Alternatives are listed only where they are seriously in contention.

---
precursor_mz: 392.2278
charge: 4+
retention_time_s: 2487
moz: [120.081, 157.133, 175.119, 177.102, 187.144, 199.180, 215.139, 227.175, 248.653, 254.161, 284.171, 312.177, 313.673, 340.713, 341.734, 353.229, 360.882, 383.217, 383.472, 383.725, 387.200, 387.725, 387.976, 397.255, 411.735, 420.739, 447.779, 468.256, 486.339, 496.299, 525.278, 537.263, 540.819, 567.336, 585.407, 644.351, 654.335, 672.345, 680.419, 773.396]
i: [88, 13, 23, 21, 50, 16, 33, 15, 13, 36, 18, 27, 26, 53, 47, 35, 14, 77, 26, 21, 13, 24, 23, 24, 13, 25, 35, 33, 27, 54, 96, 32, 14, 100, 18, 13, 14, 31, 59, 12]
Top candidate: RPVDGFTLLAIAHR
ID confidence: high, 99%
Calculated monoisotopic mass: 1564.8838 Da; Explained intensity: 79%; Bonds covered: 12 of 13; Precursor neutral mass: 1564.882 Da
What each peak is: y5 567.336; b5 525.278; Imm-F 120.081; y3 383.217; y6 680.419; y4 496.299; y6++ 340.713; TL-CO internal 187.144; b2 254.161; y8++ 447.779; b3 353.229; TL internal 215.139; b4 468.256; b6 672.345; y2 312.177; precursor-H2O++++ 387.725; y7++ 397.255; y1 175.119; precursor-H2O++++ isotope 387.976; y5++ 284.171; LL-CO internal 199.180; LL internal 227.175; b6-H2O 654.335; y10-H2O++ 540.819; a6 644.351; y4++ 248.653; b7++ 387.200; b7 773.396

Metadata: The sample: run type: standard. Fragmentation was done with HCD. Material: synthetic peptides.